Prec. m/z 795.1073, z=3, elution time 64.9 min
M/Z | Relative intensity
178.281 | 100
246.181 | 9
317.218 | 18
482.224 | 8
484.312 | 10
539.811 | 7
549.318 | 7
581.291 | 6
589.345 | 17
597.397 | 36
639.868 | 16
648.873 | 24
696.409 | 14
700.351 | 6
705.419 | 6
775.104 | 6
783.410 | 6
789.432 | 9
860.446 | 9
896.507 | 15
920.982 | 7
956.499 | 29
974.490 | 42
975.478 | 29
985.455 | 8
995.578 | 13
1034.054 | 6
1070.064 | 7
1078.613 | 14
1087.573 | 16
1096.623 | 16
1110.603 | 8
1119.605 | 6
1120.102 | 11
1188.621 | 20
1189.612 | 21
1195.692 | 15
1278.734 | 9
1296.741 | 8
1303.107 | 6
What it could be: {"KLLEIPSDVTVTLNDNNTVAVK": "confident"}
Mods: none
Calculated monoisotopic mass: 2382.3006 Da
Precursor mass error: -0.2 ppm
Intensity explained: 59%
Protein: Large ribosomal subunit protein uL6 (rplF, P46898)
Protein positions: 7-28
Protein's organism: Bacillus subtilis
Precursor neutral mass: 2382.300 Da
Fragment ions:
974.490 y9
597.397 b5
648.873 b12^2+
1188.621 y11
317.218 y3
589.345 b11-H2O^2+
639.868 b12-H2O^2+
1087.573 y10
1096.623 b10
896.507 b8
1195.692 b11
696.409 b13-H2O^2+
1078.613 b10-H2O
995.578 b9
1120.102 y21-NH3^2+ isotope
484.312 b4
246.181 y2
789.432 prec-NH3^3+
860.446 y8
1278.734 b12-H2O
1296.741 b12
539.811 b10-H2O^2+
1119.605 y21-NH3^2+
705.419 b13^2+
1034.054 b19^2+

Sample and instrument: In terms of species, the sample is from Bacillus subtilis subsp. subtilis str. 168. Recorded for this sample: strain: 168; material: cells, soluble proteome; treatment: in-cell crosslinking with DSSO; extract: crosslinked peptides enriched by cation exchange and size exclusion chromatography. Cleaved with trypsin. The peptides were measured on Orbitrap Fusion Lumos.